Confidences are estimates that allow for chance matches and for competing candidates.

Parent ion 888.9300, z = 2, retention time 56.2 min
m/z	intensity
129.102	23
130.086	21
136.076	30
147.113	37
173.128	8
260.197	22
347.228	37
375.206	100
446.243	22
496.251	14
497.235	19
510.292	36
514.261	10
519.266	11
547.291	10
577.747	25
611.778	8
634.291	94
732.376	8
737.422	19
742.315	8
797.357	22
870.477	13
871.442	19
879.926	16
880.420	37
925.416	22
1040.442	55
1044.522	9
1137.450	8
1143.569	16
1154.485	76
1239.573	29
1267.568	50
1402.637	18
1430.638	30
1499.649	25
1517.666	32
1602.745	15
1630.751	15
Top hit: RSFQDYQDNIYSIK (confidence 99%)
Modifications: none
Formula: C79H117N21O26
Theoretical neutral mass: 1775.8479 Da
Precursor error: -1.4 ppm
Share of listed intensity explained: 77%
Bond coverage: 10 of 13
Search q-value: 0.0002
Protein: Putative lipoprotein (PBR_0668, D8DZR1)
Taxon: Segatella baroniae
Observed mass: 1775.845 Da
Residues whose order the peaks leave open: R1-Q4
Ion assignments:
147.11 y1 +K
260.20 y2 +I
347.23 y3 +S
510.29 y4 +Y
737.42 y6 +NI
1143.57 y9 +YQD
519.27 b4
634.29 b5 +D
797.36 b6 +Y
925.42 b7 +Q
1040.44 b8 +D
1154.49 b9 +N
577.75 b9++
1267.57 b10 +I
1430.64 b11 +Y
1517.67 b12 +S
1630.75 b13 +I
129.10 y1-H2O
130.09 y1-NH3
1602.75 y13-H2O
1137.45 b9-NH3
1499.65 b12-H2O
1239.57 a10
1402.64 a11
879.93 prec-H2O++
880.42 prec-NH3++
136.08 Imm-Y

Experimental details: Material from Segatella baroniae B14 was analysed. The peptides result from digestion with trypsin. Run on Q Exactive HF, fragmented with HCD.